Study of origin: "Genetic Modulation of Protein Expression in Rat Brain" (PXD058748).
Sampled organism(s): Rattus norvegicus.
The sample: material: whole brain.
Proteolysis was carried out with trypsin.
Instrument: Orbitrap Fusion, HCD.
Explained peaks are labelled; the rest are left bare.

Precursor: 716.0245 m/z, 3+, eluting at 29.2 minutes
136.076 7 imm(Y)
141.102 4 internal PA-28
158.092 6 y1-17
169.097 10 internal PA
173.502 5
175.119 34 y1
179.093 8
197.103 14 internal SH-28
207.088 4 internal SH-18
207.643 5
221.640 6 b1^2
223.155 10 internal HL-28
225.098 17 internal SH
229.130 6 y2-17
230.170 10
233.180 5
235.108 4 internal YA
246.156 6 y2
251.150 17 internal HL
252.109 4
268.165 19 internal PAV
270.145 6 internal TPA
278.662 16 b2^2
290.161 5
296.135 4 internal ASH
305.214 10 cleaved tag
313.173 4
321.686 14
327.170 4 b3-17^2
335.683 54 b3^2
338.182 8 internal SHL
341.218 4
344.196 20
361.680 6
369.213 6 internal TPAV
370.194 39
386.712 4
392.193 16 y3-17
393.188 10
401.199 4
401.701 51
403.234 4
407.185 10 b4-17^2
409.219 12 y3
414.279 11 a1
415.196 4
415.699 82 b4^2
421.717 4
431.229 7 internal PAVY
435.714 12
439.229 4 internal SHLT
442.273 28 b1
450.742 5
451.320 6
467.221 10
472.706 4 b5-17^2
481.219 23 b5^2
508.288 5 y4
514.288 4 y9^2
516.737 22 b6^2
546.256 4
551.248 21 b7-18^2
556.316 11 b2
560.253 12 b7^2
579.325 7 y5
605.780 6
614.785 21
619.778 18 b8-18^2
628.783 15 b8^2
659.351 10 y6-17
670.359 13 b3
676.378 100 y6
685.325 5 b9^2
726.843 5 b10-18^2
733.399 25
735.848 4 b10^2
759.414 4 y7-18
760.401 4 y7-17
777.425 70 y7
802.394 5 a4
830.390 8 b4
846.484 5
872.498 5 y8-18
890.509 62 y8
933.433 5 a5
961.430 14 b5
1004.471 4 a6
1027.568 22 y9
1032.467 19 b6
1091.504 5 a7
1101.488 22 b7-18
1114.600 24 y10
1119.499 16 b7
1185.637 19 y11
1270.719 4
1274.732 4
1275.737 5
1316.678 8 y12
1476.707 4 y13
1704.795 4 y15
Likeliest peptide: (+304.21)-HNNC(+57.02)MASHLTPAVYAR, almost certain
PTMs: a TMTpro tag on the N-terminus and carbamidomethylation on C4 | Elemental formula: C85[13C]7H145N27[15N]2O26S2 | Calculated monoisotopic mass: 2145.0533 Da | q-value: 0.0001 | Source protein: Creatine kinase U-type, mitochondrial (Ckmt1, P25809) | Residues: 60-75 | Protein's organism: Rattus norvegicus | Neutral mass: 2145.052 Da | Order taken from the database: none